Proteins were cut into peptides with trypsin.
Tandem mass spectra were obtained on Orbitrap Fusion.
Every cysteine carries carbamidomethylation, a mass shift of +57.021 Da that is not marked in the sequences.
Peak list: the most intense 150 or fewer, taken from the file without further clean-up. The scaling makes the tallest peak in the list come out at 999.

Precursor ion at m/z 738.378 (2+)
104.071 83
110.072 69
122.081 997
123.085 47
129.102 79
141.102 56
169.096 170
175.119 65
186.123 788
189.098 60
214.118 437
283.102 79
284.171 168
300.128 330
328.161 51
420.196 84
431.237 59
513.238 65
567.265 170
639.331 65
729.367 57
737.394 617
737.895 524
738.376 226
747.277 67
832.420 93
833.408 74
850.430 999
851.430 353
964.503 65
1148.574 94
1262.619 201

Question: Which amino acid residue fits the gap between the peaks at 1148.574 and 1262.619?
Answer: Taking the difference yields 114.045, in agreement with asparagine (N), residue mass 114.043.

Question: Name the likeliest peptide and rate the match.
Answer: NVNGQIPNAHFHK
P(correct): 0.99

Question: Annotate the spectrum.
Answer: H immonium 110.072 | y1-18 129.102 | a2 186.123 | b2 214.118 | y2 284.171 | int NGQ 300.128 | b3 328.161 | int PNAH 420.196 | y3 431.237 | b5 513.238 | int PNAHF 567.265 | y5 639.331 | p-18^2 729.367 | p^2 738.376 | y7-17 833.408 | y7 850.430 | y7+i 851.430 | y10 1148.574 | y11 1262.619

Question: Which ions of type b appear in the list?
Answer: b2, b3 and b5.